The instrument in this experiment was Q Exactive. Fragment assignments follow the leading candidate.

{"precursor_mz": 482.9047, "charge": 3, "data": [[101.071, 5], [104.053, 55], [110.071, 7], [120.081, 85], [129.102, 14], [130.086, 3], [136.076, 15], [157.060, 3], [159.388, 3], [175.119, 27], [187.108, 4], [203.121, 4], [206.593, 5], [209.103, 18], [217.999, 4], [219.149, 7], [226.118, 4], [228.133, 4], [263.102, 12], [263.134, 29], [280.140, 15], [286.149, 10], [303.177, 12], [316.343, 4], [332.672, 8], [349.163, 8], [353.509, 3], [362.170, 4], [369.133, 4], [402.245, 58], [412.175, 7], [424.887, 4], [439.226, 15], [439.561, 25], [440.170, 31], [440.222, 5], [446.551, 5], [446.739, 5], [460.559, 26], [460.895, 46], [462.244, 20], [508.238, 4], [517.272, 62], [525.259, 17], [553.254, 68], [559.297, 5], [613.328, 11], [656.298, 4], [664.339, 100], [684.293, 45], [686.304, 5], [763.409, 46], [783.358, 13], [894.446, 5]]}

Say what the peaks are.
175.12 (y1), 303.18 (y2), 402.25 (y3), 517.27 (y4), 664.34 (y5), 332.67 (y5^2), 763.41 (y6), 894.45 (y7), 209.10 (b2), 280.14 (b3), 440.17 (b4), 553.25 (b5), 684.29 (b6), 783.36 (b7), 286.15 (y2-NH3), 412.18 (a4), 525.26 (a5), 656.30 (a6), 228.13 (VQ internal), 263.10 (FD internal), 362.17 (VFD internal), 369.13 (HAC(cam) internal), 101.07 (immonium Q), 104.05 (immonium M), 110.07 (immonium H), 120.08 (immonium F)

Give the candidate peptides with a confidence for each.
AHAC(cam)IMVFDVQR (almost certain)